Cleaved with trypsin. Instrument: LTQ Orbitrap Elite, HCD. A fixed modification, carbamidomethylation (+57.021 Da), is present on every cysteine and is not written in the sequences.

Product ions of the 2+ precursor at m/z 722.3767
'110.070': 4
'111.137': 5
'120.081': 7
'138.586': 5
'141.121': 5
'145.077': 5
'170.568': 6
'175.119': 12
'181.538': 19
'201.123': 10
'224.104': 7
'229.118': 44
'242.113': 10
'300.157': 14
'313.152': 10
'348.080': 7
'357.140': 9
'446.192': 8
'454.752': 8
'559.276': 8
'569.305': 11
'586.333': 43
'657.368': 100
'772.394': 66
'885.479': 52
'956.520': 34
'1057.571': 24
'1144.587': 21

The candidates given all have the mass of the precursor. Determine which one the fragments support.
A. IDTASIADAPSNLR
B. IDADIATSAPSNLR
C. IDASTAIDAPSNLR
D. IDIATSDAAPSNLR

It's C: IDASTAIDAPSNLR.

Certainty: firm, 99%
Peak assignments: 175.119 [y1]; 201.123 [a2]; 229.118 [b2]; 300.157 [b3]; 559.276 [b6]; 569.305 [y5-NH3]; 586.333 [y5]; 657.368 [y6]; 772.394 [y7]; 885.479 [y8]; 956.520 [y9]; 1057.571 [y10]; 1144.587 [y11]